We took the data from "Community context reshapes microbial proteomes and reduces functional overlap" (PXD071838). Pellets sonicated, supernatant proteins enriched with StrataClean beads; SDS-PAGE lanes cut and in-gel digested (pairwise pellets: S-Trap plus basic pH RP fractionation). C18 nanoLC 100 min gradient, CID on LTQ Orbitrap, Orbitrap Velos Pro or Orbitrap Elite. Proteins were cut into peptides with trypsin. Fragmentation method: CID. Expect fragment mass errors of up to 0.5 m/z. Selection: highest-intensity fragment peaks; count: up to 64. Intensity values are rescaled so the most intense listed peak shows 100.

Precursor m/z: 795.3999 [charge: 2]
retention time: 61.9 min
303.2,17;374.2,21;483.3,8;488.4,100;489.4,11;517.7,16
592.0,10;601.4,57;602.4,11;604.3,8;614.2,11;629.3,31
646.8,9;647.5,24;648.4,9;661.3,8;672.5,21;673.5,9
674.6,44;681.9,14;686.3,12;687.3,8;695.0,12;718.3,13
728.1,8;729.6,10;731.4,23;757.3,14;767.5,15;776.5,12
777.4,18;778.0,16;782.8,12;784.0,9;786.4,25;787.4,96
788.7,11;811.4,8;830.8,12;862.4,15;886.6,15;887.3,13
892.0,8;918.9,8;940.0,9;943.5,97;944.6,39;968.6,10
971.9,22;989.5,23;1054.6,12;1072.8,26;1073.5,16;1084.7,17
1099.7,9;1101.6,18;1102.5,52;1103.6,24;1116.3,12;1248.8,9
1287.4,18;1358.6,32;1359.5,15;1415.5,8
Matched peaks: 303.2 (y3) | 374.2 (y4) | 488.4 (y5) | 601.4 (y6) | 672.5 (y7) | 787.4 (y8) | 886.6 (y9) | 943.5 (y10) | 1072.8 (y11) | 674.6 (y13++) | 647.5 (b5) | 989.5 (b9) | 1102.5 (b10) | 1358.6 (b13) | 1415.5 (b14) | 1054.6 (y11-H2O) | 629.3 (b5-H2O) | 686.3 (b6-H2O) | 1084.7 (b10-H2O) | 489.4 (y5 isotope) | 602.4 (y6 isotope) | 648.4 (b5 isotope) | 673.5 (y7 isotope) | 944.6 (y10 isotope) | 1103.6 (b10 isotope) | 1359.5 (b13 isotope)
Assignment: EIFQEGVDAINAAGR
Confidence: secure, 99%
Modifications: none; Calculated mass: 1588.7845 Da; Intensity explained: 63%; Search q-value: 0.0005; Source protein: Uncharacterized protein (SAMN02745229_02550, A0A1M5ZPY3); Protein positions: 689-703; Organism: Butyrivibrio fibrisolvens; Residues whose order the peaks leave open: E1-I2, F3-Q4